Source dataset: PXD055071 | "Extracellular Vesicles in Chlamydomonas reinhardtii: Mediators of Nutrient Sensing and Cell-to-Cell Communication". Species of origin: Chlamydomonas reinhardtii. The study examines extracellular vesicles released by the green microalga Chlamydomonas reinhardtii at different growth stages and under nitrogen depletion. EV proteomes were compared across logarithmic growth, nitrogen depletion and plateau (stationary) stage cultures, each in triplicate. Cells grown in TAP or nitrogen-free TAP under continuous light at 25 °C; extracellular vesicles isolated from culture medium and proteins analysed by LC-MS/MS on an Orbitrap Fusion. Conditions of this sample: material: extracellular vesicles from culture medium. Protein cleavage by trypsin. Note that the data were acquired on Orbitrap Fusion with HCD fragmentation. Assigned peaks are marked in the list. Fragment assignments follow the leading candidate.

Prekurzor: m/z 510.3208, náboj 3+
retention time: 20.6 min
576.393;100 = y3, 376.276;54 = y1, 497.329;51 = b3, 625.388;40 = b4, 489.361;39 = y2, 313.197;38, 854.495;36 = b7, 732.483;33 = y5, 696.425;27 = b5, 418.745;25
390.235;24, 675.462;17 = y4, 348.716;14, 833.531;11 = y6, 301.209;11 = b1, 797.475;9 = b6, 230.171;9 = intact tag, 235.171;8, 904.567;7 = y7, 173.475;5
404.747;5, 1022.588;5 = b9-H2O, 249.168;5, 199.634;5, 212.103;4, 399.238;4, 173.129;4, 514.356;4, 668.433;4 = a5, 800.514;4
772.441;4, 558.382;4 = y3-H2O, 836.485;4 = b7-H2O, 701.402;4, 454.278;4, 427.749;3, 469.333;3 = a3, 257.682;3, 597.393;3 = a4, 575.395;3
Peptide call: [TMT6plex]-APVQATGVSLK[TMT6plex] (almost certain)
Modifications: a TMT 6/10/11-plex tag on the N-terminus and a TMT 6/10/11-plex tag on K11; Monoisotopic mass: 1527.9390 Da; Precursor error: +1.0 ppm; Intensity explained: 73%; Cleavages seen: 9 of 10; Measured neutral mass: 1527.941 Da; Cleavage: one end was not made by the enzyme